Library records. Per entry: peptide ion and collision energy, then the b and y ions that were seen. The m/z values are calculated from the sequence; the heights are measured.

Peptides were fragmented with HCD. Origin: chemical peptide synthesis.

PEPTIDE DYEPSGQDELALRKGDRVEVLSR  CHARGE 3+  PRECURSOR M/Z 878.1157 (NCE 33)
1113.104 785 y20++
1080.022 106 b19++
1064.577 155 y19++
1021.061 141 y18++
928.521 117 y16++
871.008 451 y15++
858.516 178 y7+
806.486 150 y14++
714.426 61 y12++
702.414 191 y6+
603.346 62 y5+
579.833 160 y10++
474.303 188 y4+
429.761 1000 y7++
408.140 215 b3+
279.098 977 b2+
175.119 629 y1+

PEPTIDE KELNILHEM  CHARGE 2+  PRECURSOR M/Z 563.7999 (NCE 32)
998.498 338 y8+
869.455 398 y7+
848.499 302 b7+
756.371 212 y6+
711.440 646 b6+
642.328 122 y5+
598.356 260 b5+
529.244 306 y4+
489.274 484 b8++
485.272 51 b4+
424.753 535 b7++
416.160 1000 y3+
371.229 151 b3+
279.101 91 y2+
258.145 118 b2+
150.058 206 y1+

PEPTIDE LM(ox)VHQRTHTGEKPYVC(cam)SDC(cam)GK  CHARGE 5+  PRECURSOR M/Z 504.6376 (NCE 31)
1085.439 138 y9+
825.323 142 y7+
750.827 103 y13++
726.255 1000 y6+
720.662 165 y18+++
719.339 80 b18+++
717.867 119 b12++
700.303 149 y12++
674.976 233 y17+++
653.820 103 b11++
632.289 68 y16+++
607.271 73 y10++
598.642 134 b15+++
589.298 292 b10++
566.224 841 y5+
565.619 122 b14+++
543.223 127 y9++
511.265 123 b13+++
510.264 163 b8++
479.192 282 y4+
478.914 67 b12+++
374.194 57 b9+++
364.165 623 y3+
363.631 176 y6++
360.195 44 b3+
340.512 58 b8+++
261.127 284 b2+
204.134 218 y2+
147.113 134 y1+

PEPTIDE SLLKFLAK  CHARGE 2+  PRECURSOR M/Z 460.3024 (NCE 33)
832.565 28 y7+
773.492 55 b7+
719.481 1000 y6+
702.455 157 b6+
606.397 604 y5+
589.371 185 b5+
478.302 567 y4+
442.302 43 b4+
416.786 130 y7++
360.244 192 y6++
351.731 17 b6++
331.234 222 y3+
314.207 79 b3+
303.702 25 y5++
295.189 18 b5++
218.150 293 y2+
201.123 626 b2+
147.113 438 y1+

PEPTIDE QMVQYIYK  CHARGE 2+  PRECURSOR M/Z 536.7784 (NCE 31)
944.491 131 y7+
926.444 25 b7+
813.451 644 y6+
763.381 14 b6+
714.382 537 y5+
650.297 18 b5+
586.324 625 y4+
423.260 262 y3+
407.229 67 y6++
359.175 136 b3+
357.695 19 y5++
310.176 1000 y2+
260.106 129 b2+
147.113 605 y1+

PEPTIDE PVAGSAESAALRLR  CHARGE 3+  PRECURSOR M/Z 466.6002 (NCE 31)
1130.628 2 y11+
986.574 4 y9+
915.537 9 y8+
786.494 16 y7+
699.462 8 y6+
650.870 328 y13++
628.425 9 y5+
612.299 2 b7+
601.336 1000 y12++
565.817 196 y11++
557.388 2 y4+
537.307 41 y10++
493.791 25 y9++
458.272 11 y8++
444.304 2 y3+
393.751 53 y7++
350.235 4 y6++
314.716 2 y5++
288.203 9 y2+
268.166 21 b3+
197.128 102 b2+
175.119 42 y1+

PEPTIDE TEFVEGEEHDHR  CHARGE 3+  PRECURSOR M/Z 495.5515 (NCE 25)
1008.413 40 y8+
879.370 33 y7+
822.349 6 y6+
693.306 36 y5+
692.300 75 y11++
627.779 1000 y10++
606.277 12 b5+
564.264 19 y4+
554.244 249 y9++
504.710 223 y8++
477.234 99 b4+
440.189 86 y7++
427.205 21 y3+
411.678 6 y6++
378.166 51 b3+
347.157 12 y5++
312.178 169 y2+
282.635 10 y4++
231.098 344 b2+
175.119 21 y1+

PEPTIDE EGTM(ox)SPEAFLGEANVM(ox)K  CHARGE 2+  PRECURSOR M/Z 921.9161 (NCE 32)
1408.678 316 y13+
1321.646 997 y12+
1265.535 20 b12+
1224.593 161 y11+
1095.550 371 y10+
1024.513 489 y9+
966.387 74 b9+
877.445 658 y8+
819.319 83 b8+
764.361 1000 y7+
748.282 32 b7+
707.339 166 y6+
704.842 20 y13++
661.326 239 y12++
619.239 38 b6+
578.297 494 y5+
522.186 155 b5+
507.260 350 y4+
435.154 171 b4+
393.217 270 y3+
294.148 738 y2+
288.119 211 b3+
187.071 80 b2+
147.113 145 y1+

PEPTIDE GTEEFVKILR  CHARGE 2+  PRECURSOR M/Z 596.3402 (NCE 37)
1033.604 451 y8+
1017.562 14 b9+
904.561 703 y7+
775.519 987 y6+
663.298 9 b6+
628.450 906 y5+
567.830 81 y9++
564.230 47 b5+
529.382 1000 y4+
517.306 75 y8++
452.784 102 y7++
417.162 110 b4+
401.287 431 y3+
388.263 144 y6++
314.729 34 y5++
288.203 256 y2+
288.119 113 b3+
175.119 455 y1+
159.076 270 b2+

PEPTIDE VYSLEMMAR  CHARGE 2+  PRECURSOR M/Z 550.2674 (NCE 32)
1000.459 168 y8+
837.396 1000 y7+
750.364 170 y6+
723.338 72 b6+
637.280 298 y5+
508.237 152 y4+
419.202 26 y7++
377.197 27 y3+
350.171 86 b3+
263.139 165 b2+
246.156 21 y2+
175.119 273 y1+

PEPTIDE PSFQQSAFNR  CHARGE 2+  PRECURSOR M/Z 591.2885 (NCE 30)
1084.517 763 y9+
1007.458 32 b9+
997.485 725 y8+
850.417 711 y7+
722.358 1000 y6+
675.310 40 b6+
594.299 934 y5+
588.278 156 b5+
542.762 40 y9++
507.267 283 y4+
499.246 169 y8++
460.219 340 b4+
436.230 245 y3+
425.712 81 y7++
332.160 253 b3+
289.162 134 y2+
185.092 710 b2+
175.119 222 y1+